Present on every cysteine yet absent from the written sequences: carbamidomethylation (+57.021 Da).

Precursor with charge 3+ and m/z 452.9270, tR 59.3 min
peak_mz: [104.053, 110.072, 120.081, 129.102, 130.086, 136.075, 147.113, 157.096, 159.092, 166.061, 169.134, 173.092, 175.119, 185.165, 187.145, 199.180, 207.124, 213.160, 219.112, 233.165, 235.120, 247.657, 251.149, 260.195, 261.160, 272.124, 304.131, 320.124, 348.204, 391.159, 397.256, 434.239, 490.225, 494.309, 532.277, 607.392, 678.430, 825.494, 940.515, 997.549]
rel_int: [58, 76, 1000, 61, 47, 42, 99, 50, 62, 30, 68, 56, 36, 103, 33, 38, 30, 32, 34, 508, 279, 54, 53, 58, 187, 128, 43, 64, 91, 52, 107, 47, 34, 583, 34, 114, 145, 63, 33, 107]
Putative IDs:
1) FLVGDFALPHIK: 99%
Mods: none
Molecular formula: C67H101N15O15
Bonds covered: 10 of 11
Protein match: palmitoyl-protein hydrolase (PSYICH_LOCUS3256, A0A9P0CLJ5)
Taxon: Psylliodes chrysocephalus
Measured neutral mass: 1355.759 Da
Residues the ladder does not order: F1-L2
Matched peaks: 147.113 is y_1, 260.195 is y_2, 397.256 is y_3, 494.309 is y_4, 247.657 is y_4++, 607.392 is y_5, 678.430 is y_6, 825.494 is y_7, 940.515 is y_8, 997.549 is y_9, 261.160 is b_2, 532.277 is b_5, 129.102 is y_1-H2O, 130.086 is y_1-NH3, 233.165 is a_2, 157.096 is internal VG, 185.165 is internal LV-CO, 207.124 is internal PH-CO, 213.160 is internal LV, 219.112 is internal FA, 235.120 is internal PH, 251.149 is internal HI, 272.124 is internal VGD, 320.124 is internal GDF, 348.204 is internal LPH, 391.159 is internal GDFA, 110.072 is imm(H), 120.081 is imm(F)

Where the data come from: Sample: Psylliodes chrysocephalus. Conditions of this sample: material: whole body, adult females (pool of 4). Proteins were digested with trypsin. Recorded with HCD fragmentation (instrument: Q Exactive).